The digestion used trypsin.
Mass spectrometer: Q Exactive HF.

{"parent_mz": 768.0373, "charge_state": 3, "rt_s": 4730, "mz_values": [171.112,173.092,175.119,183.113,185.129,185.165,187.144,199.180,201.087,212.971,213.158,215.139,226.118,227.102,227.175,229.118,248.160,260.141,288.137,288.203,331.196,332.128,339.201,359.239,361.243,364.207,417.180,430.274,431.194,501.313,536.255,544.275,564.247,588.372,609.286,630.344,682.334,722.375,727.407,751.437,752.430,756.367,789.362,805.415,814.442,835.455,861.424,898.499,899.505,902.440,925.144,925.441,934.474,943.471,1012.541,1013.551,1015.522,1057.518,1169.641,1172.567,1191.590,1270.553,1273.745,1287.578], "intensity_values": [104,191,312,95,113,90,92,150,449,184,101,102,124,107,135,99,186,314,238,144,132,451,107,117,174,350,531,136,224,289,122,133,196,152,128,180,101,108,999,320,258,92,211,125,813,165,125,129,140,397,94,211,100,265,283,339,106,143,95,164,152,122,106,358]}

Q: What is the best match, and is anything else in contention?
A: C[Propionamide]LEFPAGLIDDNESPEAAALR (99%)

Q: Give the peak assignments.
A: y(7) at 727.407 | y(8) at 814.442 | b(3) at 417.180 | int. EA at 201.087 | b(8) at 902.440 | y(12) at 1287.578 | y(7)(2+) at 364.207 | a(2) at 260.141 | y(1) at 175.119 | y(5) at 501.313 | y(9) at 943.471 | b(2) at 288.137 | b(7) at 789.362 | b(4) at 564.247 | int. EA-28 at 173.092 | int. LI-28 at 199.180 | y(2) at 288.203 | y(10) at 1057.518 | y(4) at 430.274 | int. LI at 227.175 | y(17)-17(2+) at 861.424 | int. PAG at 226.118 | y(12)-17 at 1270.553 | a(4) at 536.255 | y(3) at 359.239 | int. AL at 185.129 | int. PE at 227.102 | int. PAGL at 339.201 | b(9) at 1015.522 | int. GL at 171.112 | int. ID at 229.118